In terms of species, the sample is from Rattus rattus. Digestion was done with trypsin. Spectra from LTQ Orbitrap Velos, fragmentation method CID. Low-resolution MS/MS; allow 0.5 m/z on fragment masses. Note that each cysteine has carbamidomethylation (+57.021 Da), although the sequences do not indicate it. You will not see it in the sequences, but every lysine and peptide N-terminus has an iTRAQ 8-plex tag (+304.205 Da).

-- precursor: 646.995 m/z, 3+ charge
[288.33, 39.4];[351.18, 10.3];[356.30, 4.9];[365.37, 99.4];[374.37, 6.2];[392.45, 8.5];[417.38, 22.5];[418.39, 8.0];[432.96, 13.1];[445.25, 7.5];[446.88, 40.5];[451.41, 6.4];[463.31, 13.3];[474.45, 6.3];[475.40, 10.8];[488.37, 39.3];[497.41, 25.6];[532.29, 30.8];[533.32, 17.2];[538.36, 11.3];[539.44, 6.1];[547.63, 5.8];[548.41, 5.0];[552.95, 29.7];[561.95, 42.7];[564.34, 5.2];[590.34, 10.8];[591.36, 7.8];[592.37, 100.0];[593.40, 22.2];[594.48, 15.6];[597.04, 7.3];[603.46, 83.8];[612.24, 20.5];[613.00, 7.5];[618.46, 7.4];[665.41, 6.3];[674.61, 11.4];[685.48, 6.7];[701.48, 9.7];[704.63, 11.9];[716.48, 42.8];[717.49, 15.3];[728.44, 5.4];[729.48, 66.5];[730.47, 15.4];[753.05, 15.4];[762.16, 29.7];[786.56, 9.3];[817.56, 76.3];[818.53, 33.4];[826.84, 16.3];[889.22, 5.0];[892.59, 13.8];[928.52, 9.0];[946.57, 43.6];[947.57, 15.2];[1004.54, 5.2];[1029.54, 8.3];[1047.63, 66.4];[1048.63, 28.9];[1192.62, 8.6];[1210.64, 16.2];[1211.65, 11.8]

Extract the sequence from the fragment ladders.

A neutral mass of 1937.963 Da follows from the precursor at m/z 646.995 with charge 3+.

y series read C-terminus first; origin at water plus a proton (19.018):
y2 288.33: +269.31 = maybe L/I + R; order not shown
y3 417.38: +129.05 = E
y4 532.29: +114.91 = D
y6 716.48: +184.19 = maybe A + L/I, or P + S; order not shown
y7 817.56: +101.08 = T
y8 946.57: +129.01 = E
y9 1047.63: +101.06 = T
y10 1210.64: +163.01 = Y
From the last y ion to the whole peptide (MH+): 728.33 = a stretch that the mass alone does not identify

Reading the b ions from the N-terminus, with a proton (1.007) as the start:
b1 392.45: +391.44 = S with the terminal +304.21
b2 463.31: +70.86 = A
b3 592.37: +129.06 = E
b4 729.48: +137.11 = H
b5 892.59: +163.11 = Y

These steps get as far as SAEHYTET{184.19}DE{269.31}, leaving the gaps open.

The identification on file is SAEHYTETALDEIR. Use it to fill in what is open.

184.19 Da is AL, whose residues add up to 184.121.
269.31 Da is IR, whose residues add up to 269.185.
Total: 1937.964 Da calculated, 1937.963 Da from the precursor.

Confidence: 99%
Fragment annotation: 288.33: y2 | 365.37: b4^2+ | 392.45: b1 | 417.38: y3 | 418.39: y3 iso1 | 446.88: b5^2+ | 463.31: b2 | 497.41: b6^2+ | 532.29: y4 | 552.95: b7-H2O^2+ | 561.95: b7^2+ | 564.34: a3 | 592.37: b3 | 593.40: b3 iso1 | 597.04: y10-H2O^2+ | 603.46: b8-H2O^2+ | 612.24: b8^2+ | 665.41: y11-H2O^2+ | 674.61: y11^2+ | 701.48: a4 | 704.63: b10^2+ | 716.48: y6 | 717.49: y6 iso1 | 729.48: b4 | 730.47: b4 iso1 | 753.05: b11-H2O^2+ | 762.16: b11^2+ | 817.56: y7 | 818.53: y7 iso1 | 826.84: b12^2+ | 892.59: b5 | 928.52: y8-H2O | 946.57: y8 | 947.57: y8 iso1 | 1047.63: y9 | 1048.63: y9 iso1 | 1210.64: y10 | 1211.65: y10 iso1